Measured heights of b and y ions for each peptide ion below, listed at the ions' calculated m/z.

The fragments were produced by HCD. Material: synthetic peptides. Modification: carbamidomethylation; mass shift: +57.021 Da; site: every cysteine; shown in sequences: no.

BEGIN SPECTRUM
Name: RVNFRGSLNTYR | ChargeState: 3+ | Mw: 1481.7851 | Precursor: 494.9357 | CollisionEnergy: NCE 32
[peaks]
175.119 (10000) (y1), 256.177 (700) (b2), 337.198 (2700) (b5 2+), 338.182 (1300) (y2)
365.709 (500) (b6 2+), 370.220 (2400) (b3), 409.225 (900) (b7 2+), 439.230 (1801) (y3)
465.767 (1801) (b8 2+), 517.288 (2100) (b4), 522.789 (4700) (b9 2+), 553.273 (5200) (y4)
557.294 (500) (y9 2+), 573.312 (5400) (b10 2+), 614.315 (4399) (y10 2+), 654.844 (3899) (b11 2+)
663.849 (9399) (y11 2+), 666.357 (1801) (y5), 753.389 (1801) (y6), 810.410 (4800) (y7)
END SPECTRUM

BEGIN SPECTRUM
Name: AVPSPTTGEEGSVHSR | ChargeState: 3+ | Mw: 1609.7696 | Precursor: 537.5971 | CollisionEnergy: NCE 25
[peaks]
171.113 (1708) (b2), 628.797 (7076) (y12 2+), 642.332 (244) (y6), 672.313 (1464) (y13 2+)
720.839 (10000) (y14 2+)
END SPECTRUM

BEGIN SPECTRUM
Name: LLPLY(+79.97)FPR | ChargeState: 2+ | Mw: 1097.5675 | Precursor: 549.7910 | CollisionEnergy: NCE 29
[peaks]
227.175 (400) (b2), 388.181 (100) (y5 2+), 419.240 (100) (y3), 436.707 (10000) (y6 2+)
493.249 (100) (y7 2+), 662.270 (1100) (y4), 775.354 (800) (y5), 872.407 (2600) (y6)
END SPECTRUM

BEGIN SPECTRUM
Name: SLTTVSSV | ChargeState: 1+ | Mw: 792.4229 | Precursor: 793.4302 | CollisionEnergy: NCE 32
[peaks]
118.086 (189) (y1), 201.123 (10000) (b2), 205.118 (1698) (y2), 292.150 (2452) (y3)
302.171 (4341) (b3), 391.219 (755) (y4), 403.219 (2264) (b4), 492.266 (566) (y5)
502.287 (1510) (b5), 589.319 (566) (b6), 593.314 (378) (y6)
END SPECTRUM

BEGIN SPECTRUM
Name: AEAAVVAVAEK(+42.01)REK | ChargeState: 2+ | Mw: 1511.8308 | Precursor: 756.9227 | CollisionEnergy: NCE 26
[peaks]
147.113 (700) (y1), 201.087 (1000) (b2), 272.124 (3401) (b3), 343.161 (6602) (b4)
442.230 (5898) (b5), 486.777 (1600) (y8 2+), 541.298 (1600) (b6), 585.846 (1500) (y10 2+)
602.362 (1400) (y4), 612.335 (1600) (b7), 656.883 (3501) (y12 2+), 731.405 (1400) (y5)
802.442 (6299) (y6), 901.510 (5601) (y7), 972.547 (9600) (y8), 1071.616 (10000) (y9)
1170.684 (4199) (y10)
END SPECTRUM

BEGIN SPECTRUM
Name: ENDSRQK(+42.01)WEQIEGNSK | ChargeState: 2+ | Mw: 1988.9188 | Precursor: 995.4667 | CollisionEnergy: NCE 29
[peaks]
147.113 (1000) (y1), 234.145 (3000) (y2), 348.188 (1500) (y3), 405.209 (6201) (y4)
534.252 (4700) (y5), 602.253 (900) (b5), 608.273 (200) (b9 2+), 647.336 (2600) (y6)
672.302 (1300) (b10 2+), 728.844 (400) (b11 2+), 730.311 (1000) (b6), 772.894 (300) (y12 2+)
775.394 (1700) (y7), 816.410 (10000) (y13 2+), 873.924 (1100) (y14 2+), 900.417 (2600) (b7)
904.437 (1500) (y8), 922.414 (300) (b15 2+), 930.945 (1300) (y15 2+), 1086.496 (2700) (b8)
1090.516 (1400) (y9), 1215.539 (3501) (b9), 1343.597 (3000) (b10), 1456.682 (2800) (b11)
1585.724 (3401) (b12), 1642.746 (1000) (b13), 1756.789 (400) (b14)
END SPECTRUM